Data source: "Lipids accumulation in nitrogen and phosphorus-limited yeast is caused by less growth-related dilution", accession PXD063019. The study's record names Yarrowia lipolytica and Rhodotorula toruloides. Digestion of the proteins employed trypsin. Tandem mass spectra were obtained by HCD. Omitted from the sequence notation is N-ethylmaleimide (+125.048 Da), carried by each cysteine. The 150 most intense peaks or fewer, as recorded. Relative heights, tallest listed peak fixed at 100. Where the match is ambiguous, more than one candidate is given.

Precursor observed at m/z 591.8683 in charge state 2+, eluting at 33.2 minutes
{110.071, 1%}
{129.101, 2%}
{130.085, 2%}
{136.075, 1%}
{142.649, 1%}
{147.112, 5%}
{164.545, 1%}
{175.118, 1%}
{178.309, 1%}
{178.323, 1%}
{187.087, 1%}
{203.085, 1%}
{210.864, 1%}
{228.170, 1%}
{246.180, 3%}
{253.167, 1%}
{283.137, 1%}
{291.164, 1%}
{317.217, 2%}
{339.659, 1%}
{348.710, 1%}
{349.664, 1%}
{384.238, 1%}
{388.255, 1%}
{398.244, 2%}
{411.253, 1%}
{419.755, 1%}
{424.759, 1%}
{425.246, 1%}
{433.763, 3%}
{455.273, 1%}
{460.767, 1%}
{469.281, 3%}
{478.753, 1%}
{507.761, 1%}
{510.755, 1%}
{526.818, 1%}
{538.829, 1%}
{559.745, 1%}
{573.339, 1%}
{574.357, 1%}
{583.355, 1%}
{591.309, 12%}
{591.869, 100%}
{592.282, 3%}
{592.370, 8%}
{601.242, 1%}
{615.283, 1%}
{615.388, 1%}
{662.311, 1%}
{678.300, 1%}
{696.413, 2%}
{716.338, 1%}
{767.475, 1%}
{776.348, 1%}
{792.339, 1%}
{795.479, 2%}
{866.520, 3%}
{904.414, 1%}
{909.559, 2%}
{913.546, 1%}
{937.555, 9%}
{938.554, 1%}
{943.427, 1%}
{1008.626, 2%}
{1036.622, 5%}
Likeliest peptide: LRGQLQVAAVK (near certain, 99%)
PTMs: none
Formula: C52H95N17O14
Calculated monoisotopic mass: 1181.7244 Da
Precursor error: -2.0 ppm
Explained intensity: 83%
Bonds covered: 7 of 10
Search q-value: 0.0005
Precursor neutral mass: 1181.722 Da
Peak annotations: 591.869 is p^2, 937.555 is b9, 592.370 is p^2 13C, 1036.622 is b10, 147.112 is y1, 433.763 is b8^2, 866.520 is b8, 246.180 is y2, 469.281 is b9^2, 1008.626 is a10, 129.101 is y1-H2O, 795.479 is b7, 398.244 is b7^2, 696.413 is b6, 317.217 is y3, 130.085 is y1-NH3, 909.559 is a9, 388.255 is y4, 348.710 is b6^2, 583.355 is p-NH3^2, 913.546 is y9, 460.767 is b9-NH3^2, 938.554 is b9 13C, 455.273 is b4, 425.246 is b8-NH3^2, 253.167 is b2-NH3, 228.170 is y2-H2O, 424.759 is b8-H2O^2